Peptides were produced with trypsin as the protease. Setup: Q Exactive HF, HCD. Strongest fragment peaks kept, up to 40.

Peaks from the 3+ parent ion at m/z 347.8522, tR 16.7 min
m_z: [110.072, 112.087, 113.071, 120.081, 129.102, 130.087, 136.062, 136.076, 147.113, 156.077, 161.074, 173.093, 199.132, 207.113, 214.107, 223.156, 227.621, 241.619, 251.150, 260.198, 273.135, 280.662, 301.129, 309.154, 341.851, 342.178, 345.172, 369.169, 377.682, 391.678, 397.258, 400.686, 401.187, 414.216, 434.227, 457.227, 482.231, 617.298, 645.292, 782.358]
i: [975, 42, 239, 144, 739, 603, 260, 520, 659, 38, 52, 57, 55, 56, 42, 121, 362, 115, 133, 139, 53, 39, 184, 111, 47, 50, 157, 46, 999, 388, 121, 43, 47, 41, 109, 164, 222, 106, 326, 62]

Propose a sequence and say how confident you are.
  GMRHYHLK (prob. 0.98)

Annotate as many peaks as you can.
ion	m/z
imm. H	110.072
y1-H2O	129.102
y1	147.113
y1-NH3	130.087
imm. Y	136.076
b6^2	391.678
b5	645.292
b4	482.231
internal HY	301.129
b3	345.172
y2	260.198
internal HL	251.150
y3	397.258
internal HL-CO	223.156
b4^2	241.619
a5	617.298
b6	782.358
y3^2	199.132
internal HY-CO	273.135
a2	161.074
prec-NH3^3	342.178
prec-H2O^3	341.851
imm. R-NH3	112.087
internal YHL	414.216
y4^2	280.662

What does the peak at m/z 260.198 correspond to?
The ion y2 accounts for m/z 260.198: the last 2 residues (LK), charge 1+.

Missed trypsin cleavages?
1 in total, after R3.

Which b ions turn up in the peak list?
b3, b4, b5 and b6.

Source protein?
Large ribosomal subunit protein uL15 (Rpl27a, P14115), residues 57 to 64.